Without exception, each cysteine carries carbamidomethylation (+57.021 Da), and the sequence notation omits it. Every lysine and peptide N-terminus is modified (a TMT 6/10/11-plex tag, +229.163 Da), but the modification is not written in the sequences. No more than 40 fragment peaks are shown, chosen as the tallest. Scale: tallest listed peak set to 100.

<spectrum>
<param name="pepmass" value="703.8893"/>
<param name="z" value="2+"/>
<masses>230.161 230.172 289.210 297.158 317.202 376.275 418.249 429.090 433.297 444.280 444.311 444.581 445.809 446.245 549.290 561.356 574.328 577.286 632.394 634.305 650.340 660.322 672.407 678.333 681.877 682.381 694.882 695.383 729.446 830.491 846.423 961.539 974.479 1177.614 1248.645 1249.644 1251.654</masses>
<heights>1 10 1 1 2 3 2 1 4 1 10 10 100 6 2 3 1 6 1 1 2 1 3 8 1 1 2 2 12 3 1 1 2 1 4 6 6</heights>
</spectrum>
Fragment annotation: 230.172 = tag ion; 289.210 = a1; 297.158 = PAQ internal; 317.202 = b1; 376.275 = y1; 418.249 = a2; 433.297 = y2; 446.245 = b2; 549.290 = a3; 561.356 = y3; 577.286 = b3; 632.394 = y4; 650.340 = a4; 660.322 = b4-H2O; 678.333 = b4; 694.882 = parent-H2O++; 695.383 = parent-NH3++; 729.446 = y5; 830.491 = y6; 846.423 = b6; 961.539 = y7; 974.479 = b7
Ranked matches:
#1 SEMTPAQGK: near certain, 99%
Modifications: only the fixed ones; Elemental formula: C54[13C]8H105N13[15N]2O19S; Monoisotopic mass: 1405.7641 Da; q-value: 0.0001; Measured neutral mass: 1405.764 Da; Stretches of unproven order: none

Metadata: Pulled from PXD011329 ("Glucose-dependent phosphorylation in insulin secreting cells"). Derived from Rattus norvegicus. Sample conditions: strain: INS-1E; material: cell lysate; medium: Krebs-Ringer bicarbonate HEPES buffer; multiplexed conditions: high glucose 16.7 mM and low glucose 2.5 mM at 5, 30 and 60 min. The digesting enzyme was trypsin. The mass spectrometer was LTQ Orbitrap Elite.